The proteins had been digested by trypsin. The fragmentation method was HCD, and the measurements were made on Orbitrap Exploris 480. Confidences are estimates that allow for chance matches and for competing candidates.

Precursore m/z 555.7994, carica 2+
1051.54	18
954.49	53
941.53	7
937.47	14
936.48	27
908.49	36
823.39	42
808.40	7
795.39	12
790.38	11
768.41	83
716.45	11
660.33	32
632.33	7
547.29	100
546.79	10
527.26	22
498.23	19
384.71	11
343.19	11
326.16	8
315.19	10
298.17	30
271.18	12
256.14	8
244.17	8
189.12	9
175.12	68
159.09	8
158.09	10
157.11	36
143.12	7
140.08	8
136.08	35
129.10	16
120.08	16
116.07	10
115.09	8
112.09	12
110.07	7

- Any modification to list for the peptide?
  The answer is no.

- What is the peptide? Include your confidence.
  RWPGYYIR 0.99

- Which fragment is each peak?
  112.09	immonium R-NH3
136.08	immonium Y
157.11	y1-H2O
158.09	y1-NH3
159.09	immonium W
175.12	y1
271.18	y2-NH3
315.19	a2
326.16	b2-NH3
343.19	b2
384.71	y6^2
546.79	p-H2O^2
547.29	p-NH3^2
632.33	a5
660.33	b5
768.41	y6
795.39	a6
823.39	b6
908.49	a7
936.48	b7
937.47	y7-NH3
954.49	y7